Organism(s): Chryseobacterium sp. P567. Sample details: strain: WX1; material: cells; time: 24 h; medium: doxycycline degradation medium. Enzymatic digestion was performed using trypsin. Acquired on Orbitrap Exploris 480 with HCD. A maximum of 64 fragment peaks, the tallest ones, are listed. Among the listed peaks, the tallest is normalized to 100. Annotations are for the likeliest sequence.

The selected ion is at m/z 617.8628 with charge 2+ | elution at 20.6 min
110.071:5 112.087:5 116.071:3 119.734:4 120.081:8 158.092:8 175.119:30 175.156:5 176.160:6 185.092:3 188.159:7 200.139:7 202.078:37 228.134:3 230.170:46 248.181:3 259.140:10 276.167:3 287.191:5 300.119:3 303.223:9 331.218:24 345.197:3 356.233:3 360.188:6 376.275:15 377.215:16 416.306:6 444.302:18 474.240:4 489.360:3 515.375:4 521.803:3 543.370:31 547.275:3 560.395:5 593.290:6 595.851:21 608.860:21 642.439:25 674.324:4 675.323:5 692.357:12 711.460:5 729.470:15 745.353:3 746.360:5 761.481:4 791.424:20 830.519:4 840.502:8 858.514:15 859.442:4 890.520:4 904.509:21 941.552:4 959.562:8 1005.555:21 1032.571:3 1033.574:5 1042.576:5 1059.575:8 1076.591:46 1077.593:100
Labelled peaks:
175.119: y1 +R
276.167: y2 +T
377.215: y3 +T
593.290: y5 +SE
692.357: y6 +V
791.424: y7 +V
904.509: y8 +I
331.218: b1 +[+229.1629]-T
444.302: b2 +I
543.370: b3 +V
642.439: b4 +V
729.470: b5 +S
858.514: b6 +E
959.562: b7 +T
158.092: y1-NH3
259.140: y2-NH3
360.188: y3-NH3
711.460: b5-H2O
840.502: b6-H2O
941.552: b7-H2O
303.223: a1
416.306: a2
515.375: a3
830.519: a6
608.860: prec-H2O++
112.087: R-NH3 immonium
230.170: tag ion
Interpretation: [+229.1629]-TIVVSETTR
Estimated confidence: 99%
Mods: a TMT 6/10/11-plex tag on the N-terminus
Chemical formula: C50[13C]4H96N13[15N]O18
Monoisotopic mass: 1233.7132 Da
Precursor error: -1.7 ppm
Matched intensity: 50%
Bonds covered: 8 of 8
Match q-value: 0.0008
Neutral mass: 1233.711 Da